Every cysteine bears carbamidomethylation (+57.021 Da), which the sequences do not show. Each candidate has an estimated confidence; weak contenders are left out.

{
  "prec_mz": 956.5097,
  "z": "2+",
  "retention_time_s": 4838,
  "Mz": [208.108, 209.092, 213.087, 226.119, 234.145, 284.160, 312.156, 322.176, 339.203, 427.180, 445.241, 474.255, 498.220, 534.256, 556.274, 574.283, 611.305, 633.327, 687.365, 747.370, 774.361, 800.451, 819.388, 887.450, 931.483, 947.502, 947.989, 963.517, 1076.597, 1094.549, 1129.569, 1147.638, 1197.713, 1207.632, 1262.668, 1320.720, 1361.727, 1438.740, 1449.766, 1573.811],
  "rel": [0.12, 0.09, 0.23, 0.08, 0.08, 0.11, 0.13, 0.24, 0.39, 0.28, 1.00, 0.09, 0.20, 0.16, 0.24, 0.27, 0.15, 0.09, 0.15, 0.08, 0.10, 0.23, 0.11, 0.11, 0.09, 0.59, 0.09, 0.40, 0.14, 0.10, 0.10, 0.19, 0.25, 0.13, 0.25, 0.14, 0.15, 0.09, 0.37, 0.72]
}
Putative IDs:
1. QPIPDVDAIYLIEPNSK, near certain
Monoisotopic mass: 1910.9989 Da; From protein: SLY1 protein (SMACR_07829, A0A8S8ZNL5)
Fragment ions: 208.108 = b2-18, 209.092 = b2-17, 213.087 = internal-PD, 226.119 = b2, 234.145 = y2, 312.156 = internal-PDV, 322.176 = b3-17, 339.203 = b3, 427.180 = internal-PDVD, 445.241 = y4, 498.220 = internal-PDVDA, 534.256 = b5-17, 556.274 = y5-18, 574.283 = y5, 611.305 = internal-PDVDAI, 633.327 = b6-17, 687.365 = y6, 747.370 = b7-18, 800.451 = y7, 819.388 = b8-17, 931.483 = b9-18, 947.502 = precursor-18^2, 947.989 = precursor-17^2, 963.517 = y8, 1076.597 = y9, 1094.549 = b10-18, 1147.638 = y10, 1207.632 = b11-18, 1262.668 = y11, 1320.720 = b12-18, 1361.727 = y12, 1449.766 = b13-18, 1573.811 = y14

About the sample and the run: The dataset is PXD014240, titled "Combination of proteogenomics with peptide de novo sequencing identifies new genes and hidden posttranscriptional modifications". This one is from Sordaria macrospora. The sample: strain: R19027 (wild type); genotype: wild type; genome: PRJNA391581; material: mycelium; time: 7 days; medium: BMM liquid medium; method: trypsin digestion, pH 8. The proteins were cleaved with trypsin.